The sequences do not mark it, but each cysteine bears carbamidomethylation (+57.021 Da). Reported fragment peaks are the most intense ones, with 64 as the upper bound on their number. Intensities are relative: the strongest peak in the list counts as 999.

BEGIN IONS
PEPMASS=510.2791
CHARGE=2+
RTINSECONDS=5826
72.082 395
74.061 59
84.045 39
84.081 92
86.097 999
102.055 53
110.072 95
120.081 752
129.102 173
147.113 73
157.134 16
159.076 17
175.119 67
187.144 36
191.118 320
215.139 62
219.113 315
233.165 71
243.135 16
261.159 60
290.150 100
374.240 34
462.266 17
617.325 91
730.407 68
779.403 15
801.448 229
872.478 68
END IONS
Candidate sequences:
- FAALQDAGVK [likely]
- FAALDQINK [long shot]
Precursor neutral mass: 1018.544 Da
Assignments (top candidate): [(86.097, "immonium L/I"), (120.081, "immonium F"), (72.082, "immonium V"), (191.118, "a(2)+"), (219.113, "b(2)+"), (801.448, "y(8)+"), (129.102, "y(1)-H2O+"), (290.150, "b(3)+"), (84.081, "immonium K-NH3"), (617.325, "y(6)+"), (147.113, "y(1)+"), (730.407, "y(7)+"), (872.478, "y(9)+"), (84.045, "immonium Q-NH3"), (374.240, "y(4)+")]

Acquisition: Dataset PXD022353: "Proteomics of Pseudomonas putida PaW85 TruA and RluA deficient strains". Source species: Pseudomonas putida KT2440. Experimental condition: strain: PaW85 (KT2440 isogenic); material: whole cells; genotype: wild type; medium: M9 glucose + casamino acids; time: mid-log phase. Cleaved with trypsin. The measurements were made on LTQ Orbitrap XL.